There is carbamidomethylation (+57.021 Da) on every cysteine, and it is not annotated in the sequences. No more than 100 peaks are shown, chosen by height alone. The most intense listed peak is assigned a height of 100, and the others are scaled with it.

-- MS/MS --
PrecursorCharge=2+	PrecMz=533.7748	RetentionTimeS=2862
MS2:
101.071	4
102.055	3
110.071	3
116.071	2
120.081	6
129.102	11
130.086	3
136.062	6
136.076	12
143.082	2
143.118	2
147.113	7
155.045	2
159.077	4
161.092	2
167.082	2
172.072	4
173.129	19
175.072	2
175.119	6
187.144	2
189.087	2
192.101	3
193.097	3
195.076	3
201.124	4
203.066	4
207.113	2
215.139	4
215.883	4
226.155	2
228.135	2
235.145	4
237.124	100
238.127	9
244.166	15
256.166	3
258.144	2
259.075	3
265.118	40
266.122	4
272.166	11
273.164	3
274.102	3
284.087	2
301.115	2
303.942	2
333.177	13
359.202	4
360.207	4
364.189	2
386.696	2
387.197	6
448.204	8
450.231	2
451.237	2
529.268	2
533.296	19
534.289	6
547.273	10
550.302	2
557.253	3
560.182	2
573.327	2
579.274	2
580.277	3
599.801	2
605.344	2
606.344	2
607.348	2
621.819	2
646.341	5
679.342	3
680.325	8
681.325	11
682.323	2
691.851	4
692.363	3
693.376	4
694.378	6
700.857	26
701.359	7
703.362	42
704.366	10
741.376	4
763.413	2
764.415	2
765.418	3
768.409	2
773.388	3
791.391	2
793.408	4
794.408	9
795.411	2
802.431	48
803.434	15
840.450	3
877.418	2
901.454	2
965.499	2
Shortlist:
1. TYVGVVDGEK (confidence 0.99)
PTMs: none; Elemental formula: C47H75N11O17; Theoretical neutral mass: 1065.5342 Da; Cleavages seen: 9 of 9; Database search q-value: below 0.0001; From protein: Villin-1 (Vil1, Q62468); Taxon: Mus musculus; Observed mass: 1065.535 Da; Order not shown by the fragments: none
Fragment matches: {"147.113": "y1", "333.177": "y3", "448.204": "y4", "547.273": "y5", "646.341": "y6", "703.362": "y7", "802.431": "y8", "965.499": "y9", "265.118": "b2", "364.189": "b3", "791.391": "b8", "129.102": "y1-H2O", "130.086": "y1-NH3", "258.144": "y2-H2O", "529.268": "y5-H2O", "773.388": "b8-H2O", "237.124": "a2", "256.166": "VGV internal", "102.055": "imm E", "136.076": "imm Y", "238.127": "a2 isotope", "266.122": "b2 isotope", "704.366": "y7 isotope", "803.434": "y8 isotope"}
Probable co-eluting peptide: GNEASFVPSR (2+, m/z 532.26): b2 172.072, y1 175.119, b3 301.115, y3 359.202, y5 605.344, y7 763.413

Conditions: The analysed material came from Mus musculus. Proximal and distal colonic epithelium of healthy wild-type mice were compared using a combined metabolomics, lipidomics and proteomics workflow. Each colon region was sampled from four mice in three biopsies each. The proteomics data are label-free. Protease for the digest: trypsin. Instrument: Q Exactive HF-X, HCD.